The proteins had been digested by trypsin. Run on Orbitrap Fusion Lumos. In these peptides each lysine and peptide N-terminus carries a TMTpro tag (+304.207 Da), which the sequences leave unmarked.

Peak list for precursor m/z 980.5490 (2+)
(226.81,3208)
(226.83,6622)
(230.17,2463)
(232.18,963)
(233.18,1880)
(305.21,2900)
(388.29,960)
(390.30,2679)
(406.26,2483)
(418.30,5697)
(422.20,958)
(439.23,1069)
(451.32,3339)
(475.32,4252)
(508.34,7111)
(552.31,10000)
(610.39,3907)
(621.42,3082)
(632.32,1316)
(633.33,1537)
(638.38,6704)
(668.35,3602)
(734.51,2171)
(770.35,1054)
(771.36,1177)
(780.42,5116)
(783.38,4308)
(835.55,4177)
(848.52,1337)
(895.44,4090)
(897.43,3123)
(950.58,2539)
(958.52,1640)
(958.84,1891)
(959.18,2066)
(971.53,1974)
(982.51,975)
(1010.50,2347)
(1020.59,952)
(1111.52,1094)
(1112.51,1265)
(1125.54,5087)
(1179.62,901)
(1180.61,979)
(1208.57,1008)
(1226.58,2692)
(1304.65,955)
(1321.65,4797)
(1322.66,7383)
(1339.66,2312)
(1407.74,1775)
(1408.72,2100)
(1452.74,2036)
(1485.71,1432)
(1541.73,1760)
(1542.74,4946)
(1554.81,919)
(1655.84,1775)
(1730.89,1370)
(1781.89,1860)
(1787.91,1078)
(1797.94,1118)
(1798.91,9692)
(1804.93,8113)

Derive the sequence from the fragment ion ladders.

Precursor neutral mass is 1959.083 Da (m/z 980.5490, charge state 2+).

y ladder as read from the C-terminus, with water plus a proton (19.018) as the base:
y1 451.32: +432.30 = K(+304.21)
y2 508.34: +57.02 = G
y3 621.42: +113.08 = L/I
y4 734.51: +113.09 = L/I
y5 835.55: +101.04 = T
y6 950.58: +115.03 = D
y? 1554.81: +604.23 = an unassigned stretch
Taking the last y ion from MH+ leaves 405.28 = T with the terminal +304.21

b series from the N-terminal end, starting value H+ (1.007):
b1 406.26: +405.25 = T with the terminal +304.21
b3 668.35: +262.09 = a gap that fits D + F, or M + M (order open)
b4 783.38: +115.03 = D
b5 897.43: +114.05 = N
b6 1010.50: +113.07 = L/I
b7 1125.54: +115.04 = D
b8 1226.58: +101.04 = T
b9 1339.66: +113.08 = L/I
b10 1452.74: +113.08 = L/I
Step from the last b ion to MH+ less water: 489.34 = a gap that fits G + K(+304.21) (order open)

That gives T[262.09 Da]DNLDTLLGK; these steps do not settle the rest. I and L are not distinguished.

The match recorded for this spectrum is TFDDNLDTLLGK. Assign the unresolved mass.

FD accounts for the 262.09 gap (calc. 262.095).
Total: 1959.081 Da calculated, 1959.083 Da from the precursor.

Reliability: 0.99
Annotated peaks: intact tag = 305.21; b1 = 406.26; y1 = 451.32; y2 = 508.34; y3 = 621.42; b3 = 668.35; y4 = 734.51; b4 = 783.38; y5 = 835.55; b5 = 897.43; y6 = 950.58; precursor-H2O++ = 971.53; a6 = 982.51; b6 = 1010.50; b7 = 1125.54; b8-H2O = 1208.57; b8 = 1226.58; b9-H2O = 1321.65; b9-H2O isotope = 1322.66; b9 = 1339.66; b10 = 1452.74; y11 = 1554.81
Probable second peptide in the scan: LGYPITDDLDIYTR [z=2] - y3 = 439.23; b2 = 475.32; y4 = 552.31; b3 = 638.38; y6 = 780.42; b5 = 848.52; y7 = 895.44; y9 = 1111.52; b8 = 1179.62